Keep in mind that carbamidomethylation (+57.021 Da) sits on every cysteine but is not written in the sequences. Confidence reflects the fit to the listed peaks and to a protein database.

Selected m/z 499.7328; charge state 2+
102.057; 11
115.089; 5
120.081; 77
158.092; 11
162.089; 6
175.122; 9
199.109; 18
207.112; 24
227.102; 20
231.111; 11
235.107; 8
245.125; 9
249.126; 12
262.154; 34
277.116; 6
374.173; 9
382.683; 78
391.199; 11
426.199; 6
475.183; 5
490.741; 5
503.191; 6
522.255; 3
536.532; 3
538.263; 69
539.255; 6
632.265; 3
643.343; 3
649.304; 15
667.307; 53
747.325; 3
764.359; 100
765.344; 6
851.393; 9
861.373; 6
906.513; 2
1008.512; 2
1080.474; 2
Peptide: FSPEFESR (confidence 99%)
Modified residues: none
Error: +0.5 ppm
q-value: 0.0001
Order not shown by the fragments: none
What each peak is:
102.057 → Imm-E
120.081 → Imm-F
158.092 → y1-NH3
175.122 → y1
199.109 → internal PE-CO
207.112 → a2
227.102 → internal PE
235.107 → b2
245.125 → y2-NH3
262.154 → y2
374.173 → y3-NH3
382.683 → y6++
391.199 → y3
426.199 → y7++
538.263 → y4
649.304 → y5-H2O
667.307 → y5
747.325 → y6-NH3
764.359 → y6
851.393 → y7

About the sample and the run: Sample conditions: organism: Physcomitrella patens. The digesting enzyme was trypsin. Source instrument: TripleTOF 5600.